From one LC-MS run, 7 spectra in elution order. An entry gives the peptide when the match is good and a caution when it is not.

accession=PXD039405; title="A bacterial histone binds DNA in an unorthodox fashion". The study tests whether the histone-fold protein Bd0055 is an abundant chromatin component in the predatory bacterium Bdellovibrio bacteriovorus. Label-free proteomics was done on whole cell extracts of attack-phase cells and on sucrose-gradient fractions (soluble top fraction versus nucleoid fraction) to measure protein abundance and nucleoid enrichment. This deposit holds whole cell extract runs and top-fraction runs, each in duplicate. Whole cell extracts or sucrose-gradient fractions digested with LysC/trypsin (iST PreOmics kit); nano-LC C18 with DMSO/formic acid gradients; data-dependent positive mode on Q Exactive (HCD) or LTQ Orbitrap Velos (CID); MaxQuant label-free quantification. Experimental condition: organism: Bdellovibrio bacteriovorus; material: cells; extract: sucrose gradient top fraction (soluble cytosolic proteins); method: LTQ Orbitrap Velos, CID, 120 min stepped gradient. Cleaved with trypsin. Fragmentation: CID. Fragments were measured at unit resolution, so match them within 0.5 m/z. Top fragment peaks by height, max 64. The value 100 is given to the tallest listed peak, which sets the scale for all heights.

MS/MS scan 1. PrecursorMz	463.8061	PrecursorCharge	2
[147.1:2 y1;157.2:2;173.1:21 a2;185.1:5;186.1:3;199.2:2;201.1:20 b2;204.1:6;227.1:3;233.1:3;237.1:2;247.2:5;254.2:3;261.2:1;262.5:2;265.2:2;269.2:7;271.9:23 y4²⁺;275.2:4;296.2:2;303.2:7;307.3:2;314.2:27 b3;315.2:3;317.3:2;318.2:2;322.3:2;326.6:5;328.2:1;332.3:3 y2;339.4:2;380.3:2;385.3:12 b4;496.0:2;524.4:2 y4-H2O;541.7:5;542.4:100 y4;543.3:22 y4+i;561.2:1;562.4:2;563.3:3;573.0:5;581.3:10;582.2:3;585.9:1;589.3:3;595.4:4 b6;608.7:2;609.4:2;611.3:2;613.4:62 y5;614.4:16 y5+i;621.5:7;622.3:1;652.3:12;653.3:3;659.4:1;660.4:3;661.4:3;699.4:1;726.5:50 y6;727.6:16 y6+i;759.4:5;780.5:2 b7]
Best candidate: SLLAPLK[+57.0215]K
Chance of being right: 0.65

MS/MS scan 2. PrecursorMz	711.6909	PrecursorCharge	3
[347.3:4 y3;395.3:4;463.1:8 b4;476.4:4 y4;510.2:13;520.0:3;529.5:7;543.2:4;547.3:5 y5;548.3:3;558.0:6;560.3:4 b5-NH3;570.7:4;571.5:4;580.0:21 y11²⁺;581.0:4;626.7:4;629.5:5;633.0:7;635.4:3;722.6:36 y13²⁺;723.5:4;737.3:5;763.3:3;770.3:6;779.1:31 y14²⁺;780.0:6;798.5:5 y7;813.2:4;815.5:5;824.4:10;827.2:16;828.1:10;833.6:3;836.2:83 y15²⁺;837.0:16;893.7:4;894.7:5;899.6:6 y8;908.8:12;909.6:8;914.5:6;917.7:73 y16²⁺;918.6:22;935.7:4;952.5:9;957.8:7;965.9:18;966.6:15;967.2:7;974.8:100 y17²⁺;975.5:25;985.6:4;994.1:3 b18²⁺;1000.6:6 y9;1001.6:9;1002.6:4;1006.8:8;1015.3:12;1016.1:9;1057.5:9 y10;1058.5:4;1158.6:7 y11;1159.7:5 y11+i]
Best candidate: NANYNIVK[+58.0055]TGTTNHAETVK
Chance of being right: 0.75

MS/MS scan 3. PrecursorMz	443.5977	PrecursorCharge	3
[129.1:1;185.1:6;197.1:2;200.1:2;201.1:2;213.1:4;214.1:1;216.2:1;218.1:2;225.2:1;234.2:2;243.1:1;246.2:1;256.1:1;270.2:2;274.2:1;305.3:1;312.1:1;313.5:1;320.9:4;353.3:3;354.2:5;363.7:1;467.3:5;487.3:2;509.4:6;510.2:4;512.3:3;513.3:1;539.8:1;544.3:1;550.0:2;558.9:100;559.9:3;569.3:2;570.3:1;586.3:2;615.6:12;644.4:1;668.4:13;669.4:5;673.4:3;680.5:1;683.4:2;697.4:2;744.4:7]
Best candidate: no reliable match

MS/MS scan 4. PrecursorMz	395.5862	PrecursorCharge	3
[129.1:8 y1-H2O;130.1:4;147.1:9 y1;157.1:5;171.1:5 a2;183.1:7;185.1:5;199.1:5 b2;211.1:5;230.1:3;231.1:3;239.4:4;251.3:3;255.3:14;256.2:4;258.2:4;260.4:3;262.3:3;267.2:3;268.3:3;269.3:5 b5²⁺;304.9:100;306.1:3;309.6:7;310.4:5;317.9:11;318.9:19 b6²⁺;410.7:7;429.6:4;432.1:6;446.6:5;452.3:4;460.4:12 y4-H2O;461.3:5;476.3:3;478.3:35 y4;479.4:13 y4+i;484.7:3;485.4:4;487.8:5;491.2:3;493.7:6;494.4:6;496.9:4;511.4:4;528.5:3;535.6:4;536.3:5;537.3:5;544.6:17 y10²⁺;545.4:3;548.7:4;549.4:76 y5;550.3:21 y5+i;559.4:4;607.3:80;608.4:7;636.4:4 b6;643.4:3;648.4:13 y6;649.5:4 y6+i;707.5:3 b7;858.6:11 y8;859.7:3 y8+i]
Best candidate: PTKPLVALAFK
Chance of being right: 0.99
Protein's organism: Bdellovibrio bacteriovorus
Specificity: one end was not made by the enzyme

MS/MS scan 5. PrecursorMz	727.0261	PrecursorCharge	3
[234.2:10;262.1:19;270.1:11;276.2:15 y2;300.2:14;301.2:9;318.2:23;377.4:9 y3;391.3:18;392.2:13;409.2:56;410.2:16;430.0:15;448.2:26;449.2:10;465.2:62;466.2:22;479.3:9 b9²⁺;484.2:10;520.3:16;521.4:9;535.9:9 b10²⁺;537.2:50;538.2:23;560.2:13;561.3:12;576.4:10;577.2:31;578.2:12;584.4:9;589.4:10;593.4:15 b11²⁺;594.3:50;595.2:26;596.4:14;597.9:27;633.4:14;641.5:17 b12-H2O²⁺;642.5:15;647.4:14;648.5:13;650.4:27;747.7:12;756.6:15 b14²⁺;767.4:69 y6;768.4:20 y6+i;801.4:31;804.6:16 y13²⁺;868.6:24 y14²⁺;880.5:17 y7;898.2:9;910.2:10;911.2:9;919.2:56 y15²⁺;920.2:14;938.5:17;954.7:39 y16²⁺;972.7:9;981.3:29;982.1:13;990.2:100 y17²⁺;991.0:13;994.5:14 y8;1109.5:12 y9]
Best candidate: AEAATQRNN[+0.9840]LDNLVYQTEK
Chance of being right: 0.50
Lower-ranked matches: AEAATQRN[+0.9840]NLDNLVYQTEK (confidence 0.45)
The fragments leave the site open.
Protein's organism: Bdellovibrio bacteriovorus

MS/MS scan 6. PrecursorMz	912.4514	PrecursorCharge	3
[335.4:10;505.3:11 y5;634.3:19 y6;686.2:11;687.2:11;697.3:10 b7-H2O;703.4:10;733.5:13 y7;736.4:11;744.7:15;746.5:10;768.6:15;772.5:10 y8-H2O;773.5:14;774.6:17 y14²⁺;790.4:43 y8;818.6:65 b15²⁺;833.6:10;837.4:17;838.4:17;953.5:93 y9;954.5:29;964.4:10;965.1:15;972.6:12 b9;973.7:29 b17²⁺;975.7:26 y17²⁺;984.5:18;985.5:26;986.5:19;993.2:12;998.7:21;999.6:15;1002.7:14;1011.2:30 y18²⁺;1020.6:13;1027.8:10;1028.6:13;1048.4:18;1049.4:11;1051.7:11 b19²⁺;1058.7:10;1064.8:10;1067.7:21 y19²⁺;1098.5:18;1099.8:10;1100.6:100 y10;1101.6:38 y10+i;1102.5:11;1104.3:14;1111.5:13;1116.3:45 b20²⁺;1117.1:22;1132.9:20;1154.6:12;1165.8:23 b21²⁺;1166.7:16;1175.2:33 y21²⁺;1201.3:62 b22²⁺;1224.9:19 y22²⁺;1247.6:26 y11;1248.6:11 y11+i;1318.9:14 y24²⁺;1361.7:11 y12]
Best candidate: VGMVNTLAK[+58.0055]SEEGNFFYGVEVASTK
Chance of being right: 0.75

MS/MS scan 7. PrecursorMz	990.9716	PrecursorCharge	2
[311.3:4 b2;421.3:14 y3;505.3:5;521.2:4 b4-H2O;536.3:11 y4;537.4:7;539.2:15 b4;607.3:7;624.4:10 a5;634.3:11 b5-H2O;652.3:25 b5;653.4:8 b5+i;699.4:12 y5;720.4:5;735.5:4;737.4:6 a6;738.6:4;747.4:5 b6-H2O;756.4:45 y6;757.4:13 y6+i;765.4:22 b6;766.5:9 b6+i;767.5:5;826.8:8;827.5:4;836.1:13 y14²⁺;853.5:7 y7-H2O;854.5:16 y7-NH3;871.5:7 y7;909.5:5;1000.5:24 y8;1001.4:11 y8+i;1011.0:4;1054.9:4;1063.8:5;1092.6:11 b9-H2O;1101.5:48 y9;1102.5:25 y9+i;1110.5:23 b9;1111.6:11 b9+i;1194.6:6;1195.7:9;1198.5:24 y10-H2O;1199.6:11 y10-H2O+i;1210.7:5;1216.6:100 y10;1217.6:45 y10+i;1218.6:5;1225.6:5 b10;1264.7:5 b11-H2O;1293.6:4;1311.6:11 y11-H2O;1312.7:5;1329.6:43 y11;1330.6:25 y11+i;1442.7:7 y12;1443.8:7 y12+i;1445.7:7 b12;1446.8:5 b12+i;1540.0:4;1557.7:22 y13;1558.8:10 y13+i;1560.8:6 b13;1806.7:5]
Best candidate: FYIDLLDTEN[+0.9840]GYDFVR
Chance of being right: 0.99
Protein's organism: Bdellovibrio bacteriovorus